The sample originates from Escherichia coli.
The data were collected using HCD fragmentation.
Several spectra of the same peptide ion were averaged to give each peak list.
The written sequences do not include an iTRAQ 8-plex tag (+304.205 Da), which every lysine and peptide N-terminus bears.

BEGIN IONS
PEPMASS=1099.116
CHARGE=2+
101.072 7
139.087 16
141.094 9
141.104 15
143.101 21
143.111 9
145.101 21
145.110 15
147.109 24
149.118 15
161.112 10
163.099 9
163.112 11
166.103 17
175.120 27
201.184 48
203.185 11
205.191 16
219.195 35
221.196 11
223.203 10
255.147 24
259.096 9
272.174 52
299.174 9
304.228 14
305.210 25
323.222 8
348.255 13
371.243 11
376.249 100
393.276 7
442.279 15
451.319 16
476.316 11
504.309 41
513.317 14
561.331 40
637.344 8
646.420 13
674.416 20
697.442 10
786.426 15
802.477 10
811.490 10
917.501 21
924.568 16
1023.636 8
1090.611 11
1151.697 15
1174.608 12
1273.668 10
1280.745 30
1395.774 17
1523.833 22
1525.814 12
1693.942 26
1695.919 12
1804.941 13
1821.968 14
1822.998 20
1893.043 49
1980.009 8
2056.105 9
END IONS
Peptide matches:
- AQGIQDEQVLNALAAVPR 99%
Theoretical neutral mass: 2196.2169 Da; Share of listed intensity explained: 58%; Source protein: Protein-L-isoaspartate O-methyltransferase (pcm, P0A7A5); Taxon: Escherichia coli; Order taken from the database: A12-L13
Ion assignments:
376.249,b1
272.174,y2
504.309,b2
561.331,b3
1280.745,y12
175.120,y1
1693.942,y16
305.210,cleaved tag
255.147,y2-NH3
1523.833,y14
917.501,b6
674.416,b4
1822.998,y17 13C
1395.774,y13
924.568,y9
442.279,y4
1151.697,y11
513.317,y5
1821.968,y17
646.420,a4
1804.941,y17-NH3
348.255,a1
1174.608,b8
476.316,a2
371.243,y3
1090.611,p-NH3^2
811.490,y8
802.477,b5
1273.668,b9
697.442,y7
299.174,int(QGI)
1023.636,y10
101.072,immonium Q